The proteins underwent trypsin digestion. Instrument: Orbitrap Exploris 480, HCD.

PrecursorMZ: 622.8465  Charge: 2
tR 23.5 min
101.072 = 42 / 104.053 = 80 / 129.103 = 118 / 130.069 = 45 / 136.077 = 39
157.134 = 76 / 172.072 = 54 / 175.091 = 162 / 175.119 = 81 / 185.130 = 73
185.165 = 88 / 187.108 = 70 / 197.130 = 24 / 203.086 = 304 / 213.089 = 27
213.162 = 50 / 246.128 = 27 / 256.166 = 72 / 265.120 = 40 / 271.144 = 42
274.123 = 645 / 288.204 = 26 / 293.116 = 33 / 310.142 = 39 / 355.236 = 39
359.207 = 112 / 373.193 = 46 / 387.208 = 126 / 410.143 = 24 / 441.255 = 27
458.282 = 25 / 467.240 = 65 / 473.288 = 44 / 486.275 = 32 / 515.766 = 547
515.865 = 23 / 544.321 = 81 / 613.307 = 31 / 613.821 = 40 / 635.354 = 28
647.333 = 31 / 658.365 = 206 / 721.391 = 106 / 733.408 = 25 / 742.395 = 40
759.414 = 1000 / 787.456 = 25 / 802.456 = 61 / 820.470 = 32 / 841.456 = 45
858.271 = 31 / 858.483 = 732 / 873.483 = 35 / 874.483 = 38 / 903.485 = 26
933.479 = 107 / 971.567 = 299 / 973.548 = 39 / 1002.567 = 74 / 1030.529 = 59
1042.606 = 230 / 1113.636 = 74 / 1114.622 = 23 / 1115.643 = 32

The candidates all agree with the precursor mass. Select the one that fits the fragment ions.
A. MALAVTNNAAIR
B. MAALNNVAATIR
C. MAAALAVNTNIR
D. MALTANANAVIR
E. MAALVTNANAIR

MAALVTNANAIR, listed as E.

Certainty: 99%
Labelled peaks:
- 104.053: immonium M
- 157.134: AL-CO internal
- 175.091: a2
- 175.119: y1
- 185.130: AL internal
- 185.165: LV-CO internal
- 203.086: b2
- 213.162: LV internal
- 246.128: a3
- 256.166: AAL internal
- 274.123: b3
- 288.204: y2
- 355.236: AALV internal
- 387.208: b4
- 458.282: a5
- 473.288: y4
- 486.275: b5
- 544.321: y5
- 658.365: y6
- 759.414: y7
- 841.456: y8-NH3
- 858.483: y8
- 971.567: y9
- 1042.606: y10
- 1113.636: y11